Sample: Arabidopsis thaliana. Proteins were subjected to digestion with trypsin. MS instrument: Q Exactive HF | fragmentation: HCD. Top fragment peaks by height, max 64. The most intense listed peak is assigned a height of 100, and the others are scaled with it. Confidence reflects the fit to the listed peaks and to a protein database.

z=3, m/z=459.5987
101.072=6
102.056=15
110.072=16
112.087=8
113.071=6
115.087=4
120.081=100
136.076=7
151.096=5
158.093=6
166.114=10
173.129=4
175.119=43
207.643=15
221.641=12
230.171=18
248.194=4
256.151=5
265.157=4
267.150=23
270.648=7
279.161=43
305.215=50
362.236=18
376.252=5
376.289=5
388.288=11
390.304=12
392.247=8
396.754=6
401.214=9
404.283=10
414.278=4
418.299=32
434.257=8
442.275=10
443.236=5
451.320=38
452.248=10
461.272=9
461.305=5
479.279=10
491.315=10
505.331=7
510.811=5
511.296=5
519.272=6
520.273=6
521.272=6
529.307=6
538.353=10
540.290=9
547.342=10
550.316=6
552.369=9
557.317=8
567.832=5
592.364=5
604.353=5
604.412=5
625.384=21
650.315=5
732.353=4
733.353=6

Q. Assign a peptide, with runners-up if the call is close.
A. [TMTpro]-VSLTDPERR, probability 98%

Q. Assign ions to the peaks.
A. 175.119 = y1+ | 166.114 = y2++ | 557.317 = y4+ | 279.161 = y4++ | 404.283 = b1+ | 491.315 = b2+ | 158.093 = y1-NH3+ | 443.236 = y3-NH3+ | 540.290 = y4-NH3+ | 270.648 = y4-NH3++ | 376.289 = a1+ | 102.056 = E immonium | 112.087 = R-NH3 immonium | 305.215 = cleaved tag

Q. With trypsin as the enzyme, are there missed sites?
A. 1, located after R8.